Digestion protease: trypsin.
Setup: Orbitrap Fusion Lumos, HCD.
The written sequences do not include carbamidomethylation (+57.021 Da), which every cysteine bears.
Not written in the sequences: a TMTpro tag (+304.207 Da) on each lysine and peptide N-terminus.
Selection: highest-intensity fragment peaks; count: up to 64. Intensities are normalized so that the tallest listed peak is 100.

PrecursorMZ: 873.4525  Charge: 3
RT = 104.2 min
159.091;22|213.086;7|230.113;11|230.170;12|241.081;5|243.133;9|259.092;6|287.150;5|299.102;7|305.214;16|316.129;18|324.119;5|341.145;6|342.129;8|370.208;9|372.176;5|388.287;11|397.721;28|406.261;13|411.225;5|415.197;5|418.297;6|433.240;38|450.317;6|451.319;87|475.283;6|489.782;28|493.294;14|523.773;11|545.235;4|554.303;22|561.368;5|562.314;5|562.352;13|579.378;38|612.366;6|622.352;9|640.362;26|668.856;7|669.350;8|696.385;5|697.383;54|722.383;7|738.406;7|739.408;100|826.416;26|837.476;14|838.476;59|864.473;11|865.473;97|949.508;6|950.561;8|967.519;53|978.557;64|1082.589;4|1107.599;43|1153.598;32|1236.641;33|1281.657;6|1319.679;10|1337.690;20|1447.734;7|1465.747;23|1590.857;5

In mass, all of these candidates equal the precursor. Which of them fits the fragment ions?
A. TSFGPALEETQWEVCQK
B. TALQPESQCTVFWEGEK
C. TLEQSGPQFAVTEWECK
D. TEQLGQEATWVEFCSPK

Candidate A.

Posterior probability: 0.99
Explained peaks: {"451.319": "y1", "579.378": "y2", "739.408": "y3", "370.208": "y3 2+", "838.476": "y4", "967.519": "y5", "1153.598": "y6", "1281.657": "y7", "406.261": "b1", "493.294": "b2", "640.362": "b3", "697.383": "b4", "865.473": "b6", "978.557": "b7", "1107.599": "b8", "1236.641": "b9", "1337.690": "b10", "1465.747": "b11", "561.368": "y2-H2O", "562.352": "y2-NH3", "722.383": "y3-NH3", "411.225": "y4-NH3 2+", "949.508": "y5-H2O", "475.283": "b2-H2O", "622.352": "b3-H2O", "1319.679": "b10-H2O", "1447.734": "b11-H2O", "612.366": "a3", "837.476": "a6", "950.561": "a7", "230.113": "internal TQ", "241.081": "internal EE-H2O", "243.133": "internal LE", "259.092": "internal EE", "316.129": "internal WE", "372.176": "internal LEE", "415.197": "internal WEV", "545.235": "internal ETQW", "159.091": "Imm-W", "305.214": "cleaved tag"}